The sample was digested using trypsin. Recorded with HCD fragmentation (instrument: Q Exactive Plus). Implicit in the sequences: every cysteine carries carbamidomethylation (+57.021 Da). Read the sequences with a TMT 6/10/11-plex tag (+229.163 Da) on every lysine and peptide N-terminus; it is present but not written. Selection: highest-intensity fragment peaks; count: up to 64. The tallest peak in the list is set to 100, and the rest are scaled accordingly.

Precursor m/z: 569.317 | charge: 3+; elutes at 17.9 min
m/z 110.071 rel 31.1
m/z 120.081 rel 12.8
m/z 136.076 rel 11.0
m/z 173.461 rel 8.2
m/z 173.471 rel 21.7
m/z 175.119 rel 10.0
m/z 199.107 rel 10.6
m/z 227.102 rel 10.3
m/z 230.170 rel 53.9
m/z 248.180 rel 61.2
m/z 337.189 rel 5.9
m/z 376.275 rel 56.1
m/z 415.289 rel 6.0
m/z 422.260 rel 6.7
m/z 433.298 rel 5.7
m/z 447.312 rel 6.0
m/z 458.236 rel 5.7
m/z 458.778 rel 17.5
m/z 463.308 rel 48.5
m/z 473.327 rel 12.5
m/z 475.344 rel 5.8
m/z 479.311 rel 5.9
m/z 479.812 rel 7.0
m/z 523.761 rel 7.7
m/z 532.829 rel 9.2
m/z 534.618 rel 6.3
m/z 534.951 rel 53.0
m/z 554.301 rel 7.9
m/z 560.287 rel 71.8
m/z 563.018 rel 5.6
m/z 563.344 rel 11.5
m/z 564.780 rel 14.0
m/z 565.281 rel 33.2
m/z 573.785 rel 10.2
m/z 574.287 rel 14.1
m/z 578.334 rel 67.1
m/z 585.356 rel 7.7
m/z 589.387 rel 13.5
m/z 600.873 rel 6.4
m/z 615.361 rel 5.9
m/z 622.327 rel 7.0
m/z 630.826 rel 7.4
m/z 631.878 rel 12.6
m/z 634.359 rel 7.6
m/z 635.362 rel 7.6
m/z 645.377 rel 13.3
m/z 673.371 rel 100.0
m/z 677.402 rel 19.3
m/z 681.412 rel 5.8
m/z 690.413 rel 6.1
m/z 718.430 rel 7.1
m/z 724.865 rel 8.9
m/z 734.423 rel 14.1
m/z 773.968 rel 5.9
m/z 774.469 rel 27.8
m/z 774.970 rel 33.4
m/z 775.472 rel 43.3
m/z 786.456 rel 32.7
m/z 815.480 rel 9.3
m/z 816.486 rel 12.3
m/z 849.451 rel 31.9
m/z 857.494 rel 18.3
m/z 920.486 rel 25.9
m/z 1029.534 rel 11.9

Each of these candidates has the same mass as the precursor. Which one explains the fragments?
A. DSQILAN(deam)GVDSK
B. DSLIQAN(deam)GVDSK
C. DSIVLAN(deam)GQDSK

The answer is A. Ion types: b and y; matched: 12 for A, 10 for B and 3 for C.

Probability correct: 99%
Ions assigned: 376.275 -> y1, 463.308 -> y2, 578.334 -> y3, 677.402 -> y4, 734.423 -> y5, 849.451 -> y6, 920.486 -> y7, 560.287 -> b3, 673.371 -> b4, 786.456 -> b5, 857.494 -> b6, 1029.534 -> b8, 645.377 -> a4, 230.170 -> intact tag